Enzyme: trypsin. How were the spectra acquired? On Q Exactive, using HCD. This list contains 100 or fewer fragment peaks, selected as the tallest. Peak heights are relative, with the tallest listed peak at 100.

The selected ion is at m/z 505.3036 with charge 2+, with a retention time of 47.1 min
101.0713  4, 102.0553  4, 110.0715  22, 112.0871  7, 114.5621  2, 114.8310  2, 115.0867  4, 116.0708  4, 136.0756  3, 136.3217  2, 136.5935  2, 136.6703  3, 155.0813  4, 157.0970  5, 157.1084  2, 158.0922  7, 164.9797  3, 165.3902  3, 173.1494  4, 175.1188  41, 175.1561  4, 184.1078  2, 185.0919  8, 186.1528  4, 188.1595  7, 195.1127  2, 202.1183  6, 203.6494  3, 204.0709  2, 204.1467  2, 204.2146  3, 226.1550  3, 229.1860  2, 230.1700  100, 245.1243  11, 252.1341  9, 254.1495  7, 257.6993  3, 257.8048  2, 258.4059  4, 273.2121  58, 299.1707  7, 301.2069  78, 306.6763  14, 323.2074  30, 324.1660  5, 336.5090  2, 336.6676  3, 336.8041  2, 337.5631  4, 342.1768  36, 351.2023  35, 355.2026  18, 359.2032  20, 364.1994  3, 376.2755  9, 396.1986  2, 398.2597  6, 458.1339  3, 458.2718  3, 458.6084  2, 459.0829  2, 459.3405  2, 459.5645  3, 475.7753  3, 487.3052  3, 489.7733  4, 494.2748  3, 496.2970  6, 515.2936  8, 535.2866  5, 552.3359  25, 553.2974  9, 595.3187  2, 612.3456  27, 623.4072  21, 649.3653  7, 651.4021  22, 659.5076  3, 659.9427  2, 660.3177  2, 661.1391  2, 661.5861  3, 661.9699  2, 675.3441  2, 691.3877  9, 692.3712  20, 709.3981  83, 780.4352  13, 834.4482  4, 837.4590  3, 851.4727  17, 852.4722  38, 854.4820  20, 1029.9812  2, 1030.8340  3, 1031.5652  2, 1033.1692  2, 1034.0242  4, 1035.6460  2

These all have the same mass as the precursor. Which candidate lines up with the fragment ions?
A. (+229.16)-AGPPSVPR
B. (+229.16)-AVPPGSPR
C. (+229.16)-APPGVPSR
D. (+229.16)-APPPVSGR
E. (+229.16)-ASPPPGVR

The answer is (+229.16)-APPGVPSR, option C.

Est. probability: 0.99
Fragment annotation:
mz,ion
112.0871,immonium R-17
155.0813,internal PG
157.0970,internal GV
157.1084,y1-18
158.0922,y1-17
175.1188,y1
185.0919,internal PS
195.1127,internal PP
230.1700,tag ion
245.1243,y2-17
252.1341,internal PPG
254.1495,internal PGV
273.2121,a1
301.2069,b1
306.6763,y6^2
342.1768,y3-17
351.2023,internal PPGV
355.2026,y7^2
359.2032,y3
398.2597,b2
458.2718,y4
496.2970,parent-18^2
515.2936,y5
535.2866,internal PPGVPS
552.3359,b4
595.3187,y6-17
612.3456,y6
623.4072,a5
651.4021,b5
691.3877,y7-18
692.3712,y7-17
709.3981,y7